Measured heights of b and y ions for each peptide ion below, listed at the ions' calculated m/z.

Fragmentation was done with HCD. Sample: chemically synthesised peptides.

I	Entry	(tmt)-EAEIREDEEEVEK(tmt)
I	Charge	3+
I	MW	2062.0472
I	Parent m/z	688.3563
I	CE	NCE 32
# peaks
253.163:3 [y2++]
359.213:12 [b1]
376.276:27 [y1]
414.742:13 [b5++]
430.250:7 [b2]
479.264:6 [b6++]
505.318:33 [y2]
536.777:100 [b7++]
559.292:59 [b3]
601.299:22 [b8++]
604.387:28 [y3]
665.820:24 [b9++]
672.377:13 [b4]
696.346:3 [y9++]
730.341:29 [b10++]
733.429:23 [y4]
752.888:92 [y10++]
779.875:10 [b11++]
817.410:3 [y11++]
844.397:19 [b12++]
852.928:19 [y12++]
862.472:16 [y5]
991.515:29 [y6]
1072.547:2 [b7]
1106.542:4 [y7]
1235.584:4 [y8]
1330.632:1 [b9]
1459.675:2 [b10]
1558.743:2 [b11]
1687.786:1 [b12]

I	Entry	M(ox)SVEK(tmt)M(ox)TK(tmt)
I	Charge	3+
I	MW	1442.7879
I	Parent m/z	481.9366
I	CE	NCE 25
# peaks
235.075:28 [b2]
312.683:3 [y3++]
334.143:23 [b3]
376.276:21 [y1]
410.725:19 [b5++]
463.186:5 [b4]
477.323:29 [y2]
484.243:6 [b6++]
491.312:47 [y4++]
534.767:4 [b7++]
555.833:100 [y5++]
605.367:48 [y6++]
624.359:27 [y3]
648.883:25 [y7++]

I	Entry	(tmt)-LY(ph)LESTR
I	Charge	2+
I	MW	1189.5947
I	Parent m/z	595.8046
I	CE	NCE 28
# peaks
175.119:87 [y1]
276.167:29 [y2]
343.254:16 [b1]
363.199:100 [y3]
492.241:7 [y4]
586.284:30 [b2]
699.368:18 [b3]
828.411:95 [b4]
848.355:15 [y6]
915.443:21 [b5]
1016.490:19 [b6]

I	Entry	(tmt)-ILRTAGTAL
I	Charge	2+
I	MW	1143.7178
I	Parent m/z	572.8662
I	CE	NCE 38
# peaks
132.102:49 [y1]
203.139:63 [y2]
304.187:5 [y3]
343.254:67 [b1]
357.247:14 [b4++]
361.208:3 [y4]
392.766:11 [b5++]
421.276:13 [b6++]
456.338:20 [b2]
471.800:72 [b7++]
507.319:100 [b8++]
612.439:6 [b3]
689.394:13 [y7]
713.487:2 [b4]
802.478:48 [y8]
841.546:4 [b6]
942.593:12 [b7]
1013.630:7 [b8]

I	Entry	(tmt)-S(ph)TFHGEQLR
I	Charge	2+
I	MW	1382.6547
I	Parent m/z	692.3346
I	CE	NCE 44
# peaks
175.119:100 [y1]
288.203:15 [y2]
370.196:5 [y6++]
397.169:7 [b1]
416.262:18 [y3]
420.186:5 [b5++]
602.326:33 [y5]
739.385:16 [y6]
886.453:8 [y7]
987.501:10 [y8]

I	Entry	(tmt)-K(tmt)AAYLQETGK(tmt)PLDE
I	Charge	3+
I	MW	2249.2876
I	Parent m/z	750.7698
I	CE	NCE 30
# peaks
148.060:2 [y1]
263.087:8 [y2]
294.218:7 [b1++]
329.736:9 [b2++]
365.255:34 [b3++]
376.171:2 [y3]
415.745:1 [y5++]
446.786:68 [b4++]
473.224:62 [y4]
494.779:5 [y7++]
503.328:85 [b5++]
559.301:2 [y8++]
567.358:98 [b6++]
587.428:4 [b1]
623.330:4 [y9++]
631.879:100 [b7++]
658.465:2 [b2]
679.872:1 [y10++]
682.403:50 [b8++]
710.914:12 [b9++]
729.502:7 [b3]
830.482:7 [y5]
887.504:25 [y6]
889.543:58 [b10++]
892.566:9 [b4]
988.551:25 [y7]
1005.650:9 [b5]
1117.594:15 [y8]
1133.708:2 [b6]
1245.652:8 [y9]
1262.751:3 [b7]
1358.736:2 [y10]

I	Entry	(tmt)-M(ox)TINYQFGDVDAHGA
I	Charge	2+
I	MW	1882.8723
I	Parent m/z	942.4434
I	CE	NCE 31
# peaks
284.135:100 [y3]
355.172:35 [y4]
377.206:10 [b1]
470.199:22 [y5]
478.253:8 [b2]
569.268:19 [y6]
591.337:14 [b3]
684.295:3 [y7]
705.380:16 [b4]
741.316:10 [y8]
868.444:18 [b5]
869.409:17 [b13++]
888.385:10 [y9]
897.920:18 [b14++]
996.502:28 [b6]
1016.443:2 [y10]
1143.571:8 [b7]
1179.506:3 [y11]
1200.592:2 [b8]
1293.549:3 [y12]
1315.619:12 [b9]
1406.634:4 [y13]
1414.687:3 [b10]
1507.681:2 [y14]
1529.714:9 [b11]
1600.751:10 [b12]

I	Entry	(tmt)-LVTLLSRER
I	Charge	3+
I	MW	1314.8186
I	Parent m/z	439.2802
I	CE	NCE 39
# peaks
175.119:63 [y1]
230.635:3 [y3++]
274.151:8 [y4++]
304.162:16 [y2]
330.693:10 [y5++]
343.254:55 [b1]
387.235:8 [y6++]
437.759:19 [y7++]
442.323:75 [b2]
460.263:3 [y3]
487.293:32 [y8++]
506.839:14 [b7++]
543.370:100 [b3]
547.295:15 [y4]
571.361:14 [b8++]
656.454:32 [b4]
660.379:9 [y5]
769.539:3 [b5]
773.463:4 [y6]
874.510:6 [y7]
973.579:3 [y8]

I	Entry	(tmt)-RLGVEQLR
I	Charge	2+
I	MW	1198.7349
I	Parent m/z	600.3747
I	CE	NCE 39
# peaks
175.119:100 [y1]
288.203:7 [y2]
328.226:2 [b4++]
386.271:27 [b1]
392.748:19 [b5++]
416.262:32 [y3]
456.777:31 [b6++]
513.319:20 [b7++]
545.304:4 [y4]
556.377:2 [b3]
655.445:3 [b4]
701.394:15 [y6]
784.488:23 [b5]
814.478:42 [y7]
912.546:13 [b6]

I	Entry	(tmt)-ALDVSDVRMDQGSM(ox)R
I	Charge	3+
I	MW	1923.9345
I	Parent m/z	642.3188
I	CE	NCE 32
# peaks
175.119:6 [y1]
301.207:5 [b1]
414.291:3 [b2]
529.318:23 [b3]
543.311:3 [b8++]
548.255:100 [y9++]
594.266:8 [y5]
628.387:5 [b4]
666.345:21 [b10++]
698.819:7 [y12++]
709.293:1 [y6]
715.419:2 [b5]
730.374:2 [b11++]
758.885:1 [b12++]
802.401:2 [b13++]
830.446:57 [b6]
840.334:2 [y7]
875.919:2 [b14++]

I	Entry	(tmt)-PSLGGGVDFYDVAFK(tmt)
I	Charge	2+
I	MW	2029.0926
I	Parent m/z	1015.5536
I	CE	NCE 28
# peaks
376.276:83 [y1]
414.255:33 [b2]
523.344:67 [y2]
527.339:50 [b3]
584.361:33 [b4]
594.381:50 [y3]
693.450:100 [y4]
797.472:17 [b7]
912.499:83 [b8]
1118.608:33 [y7]
1337.657:33 [b11]